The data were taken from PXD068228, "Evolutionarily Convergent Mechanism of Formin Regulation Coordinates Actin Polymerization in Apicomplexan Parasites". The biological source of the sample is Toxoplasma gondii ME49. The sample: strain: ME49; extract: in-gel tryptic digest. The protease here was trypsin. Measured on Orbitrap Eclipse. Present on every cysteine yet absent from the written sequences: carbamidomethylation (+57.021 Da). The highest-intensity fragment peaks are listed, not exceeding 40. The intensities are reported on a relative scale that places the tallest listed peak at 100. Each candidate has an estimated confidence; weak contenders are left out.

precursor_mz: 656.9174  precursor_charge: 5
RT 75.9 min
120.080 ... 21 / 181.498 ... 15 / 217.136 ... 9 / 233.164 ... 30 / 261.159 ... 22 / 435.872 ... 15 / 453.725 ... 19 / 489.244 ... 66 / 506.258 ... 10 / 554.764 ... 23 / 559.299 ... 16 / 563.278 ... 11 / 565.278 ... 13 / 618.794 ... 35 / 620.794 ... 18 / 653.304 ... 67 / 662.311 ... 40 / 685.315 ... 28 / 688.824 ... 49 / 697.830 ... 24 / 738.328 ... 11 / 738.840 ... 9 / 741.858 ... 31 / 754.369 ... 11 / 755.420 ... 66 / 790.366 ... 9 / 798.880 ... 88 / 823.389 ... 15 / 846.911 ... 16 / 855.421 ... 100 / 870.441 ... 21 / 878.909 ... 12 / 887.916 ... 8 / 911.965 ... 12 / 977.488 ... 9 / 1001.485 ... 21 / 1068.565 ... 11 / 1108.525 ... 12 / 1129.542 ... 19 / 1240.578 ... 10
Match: SRPELHDAAMQSAIQGLSGSDGAMDPVGAHFK (very likely, 90%)
Elemental formula: C138H218N42O47S2; Error: +3.2 ppm; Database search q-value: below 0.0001; Protein: Uncharacterized protein (TGME49_231410, A0A125YYF7); Position in protein: 401-432; Organism: Toxoplasma gondii; Measured neutral mass: 3279.551 Da; Residues whose order the peaks leave open: S1-A8, S18-D21, G22-A23, P26-V27, G28-K32
Fragment ions: 120.080: imm(F); 453.725: b(8)++; 489.244: b(9)++; 554.764: b(10)++; 559.299: y(5); 565.278: y(11)++; 618.794: b(11)++; 662.311: b(12)++; 688.824: b(13)-H2O++; 697.830: b(13)++; 738.328: y(15)++; 754.369: b(14)++; 755.420: y(7); 823.389: y(17)++; 846.911: b(16)++; 870.441: y(8); 878.909: y(18)-NH3++; 977.488: b(9); 1001.485: y(9); 1108.525: b(10); 1129.542: y(11)